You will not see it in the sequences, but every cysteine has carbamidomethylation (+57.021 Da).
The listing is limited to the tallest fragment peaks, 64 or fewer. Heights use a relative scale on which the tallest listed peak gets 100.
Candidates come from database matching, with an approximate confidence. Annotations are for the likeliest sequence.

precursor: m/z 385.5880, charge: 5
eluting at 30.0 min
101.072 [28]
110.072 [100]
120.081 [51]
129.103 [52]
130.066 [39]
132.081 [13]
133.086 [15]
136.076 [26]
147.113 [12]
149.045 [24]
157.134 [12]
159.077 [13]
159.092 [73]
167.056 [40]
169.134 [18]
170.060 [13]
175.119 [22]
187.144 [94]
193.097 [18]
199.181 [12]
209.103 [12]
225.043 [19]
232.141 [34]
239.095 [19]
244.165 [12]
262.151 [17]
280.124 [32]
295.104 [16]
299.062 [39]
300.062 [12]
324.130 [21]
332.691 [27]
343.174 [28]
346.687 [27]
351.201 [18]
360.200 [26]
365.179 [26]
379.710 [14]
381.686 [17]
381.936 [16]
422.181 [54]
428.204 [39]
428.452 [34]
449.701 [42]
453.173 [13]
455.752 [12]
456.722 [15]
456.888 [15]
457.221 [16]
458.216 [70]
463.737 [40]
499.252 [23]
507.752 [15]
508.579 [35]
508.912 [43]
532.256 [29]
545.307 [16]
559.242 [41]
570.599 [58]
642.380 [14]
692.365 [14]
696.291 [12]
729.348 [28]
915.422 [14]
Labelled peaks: {"175.119": "y1", "262.151": "y2", "422.181": "y3", "559.242": "y4", "280.124": "y4^2+", "729.348": "y6", "365.179": "y6^2+", "915.422": "y7", "458.216": "y7^2+", "507.752": "y8^2+", "508.579": "y12^3+", "532.256": "y13^3+", "570.599": "y14^3+", "449.701": "y7-17^2+", "187.144": "a2", "209.103": "int(AH)", "324.130": "int(DAH)", "453.173": "int(DAHE)", "110.072": "immonium H", "159.092": "immonium W", "508.912": "y12^3+ iso1"}
Sequence: TLDAHEDKVWGLHCSR
Certainty: secure
Elemental formula: C82H126N26O26S | Precursor error: -1.1 ppm | Intensity explained: 47% | Bond coverage: 10 of 15 | Protein: Transducin beta-like protein 3 (TBL3, Q12788) | Residues: 600-615 | Species: Homo sapiens | Measured neutral mass: 1922.904 Da

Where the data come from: The origin of the sample is Homo sapiens. Sample conditions: strain: HEK293T; medium: DMEM with 10% fetal calf serum and 2 mM glutamine; method: Q Exactive, HCD, label-free. Proteolysis was carried out with trypsin. Fragmentation by HCD.